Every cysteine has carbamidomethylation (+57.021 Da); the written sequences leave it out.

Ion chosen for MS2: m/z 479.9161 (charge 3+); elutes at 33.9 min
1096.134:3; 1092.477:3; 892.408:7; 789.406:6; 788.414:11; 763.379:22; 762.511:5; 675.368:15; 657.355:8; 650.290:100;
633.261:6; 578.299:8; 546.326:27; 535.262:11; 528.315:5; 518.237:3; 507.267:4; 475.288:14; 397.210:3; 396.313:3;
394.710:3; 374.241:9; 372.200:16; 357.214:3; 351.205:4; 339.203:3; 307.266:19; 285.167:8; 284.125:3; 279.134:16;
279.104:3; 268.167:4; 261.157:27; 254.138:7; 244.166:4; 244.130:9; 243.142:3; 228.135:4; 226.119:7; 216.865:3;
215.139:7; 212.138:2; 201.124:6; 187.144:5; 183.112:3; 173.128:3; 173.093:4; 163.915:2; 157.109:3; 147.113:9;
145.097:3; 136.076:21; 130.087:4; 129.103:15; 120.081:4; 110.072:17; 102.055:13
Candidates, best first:
1) RQSYDLEATLNK (prob. 0.99)
Chemical formula: C61H100N18O22
Calculated monoisotopic mass: 1436.7260 Da
Precursor mass error: +0.4 ppm
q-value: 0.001
From protein: Alpha-2-macroglobulin 2 splicing variant 1 (A0A6B0VH44)
Neutral mass: 1436.726 Da
Order not fixed by the main ion series: R1-Q2
Peak identities:
m/z 147.11: y_1
m/z 261.16: y_2
m/z 374.24: y_3
m/z 475.29: y_4
m/z 546.33: y_5
m/z 675.37: y_6
m/z 285.17: b_2
m/z 372.20: b_3
m/z 535.26: b_4
m/z 650.29: b_5
m/z 763.38: b_6
m/z 129.10: y_1-H2O
m/z 130.09: y_1-NH3
m/z 244.13: y_2-NH3
m/z 357.21: y_3-NH3
m/z 528.32: y_5-H2O
m/z 657.36: y_6-H2O
m/z 518.24: b_4-NH3
m/z 633.26: b_5-NH3
m/z 507.27: a_4
m/z 145.10: internal AT-CO
m/z 173.09: internal AT
m/z 187.14: internal TL-CO
m/z 215.14: internal TL
m/z 228.14: internal LN
m/z 102.06: imm(E)
m/z 136.08: imm(Y)

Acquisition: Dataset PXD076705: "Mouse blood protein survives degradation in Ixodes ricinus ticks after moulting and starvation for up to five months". Organism of origin: Ixodes ricinus. The sample: material: whole tick protein extract (pooled ticks). Digestion of the proteins employed trypsin. MS instrument: Q Exactive HF | fragmentation: HCD.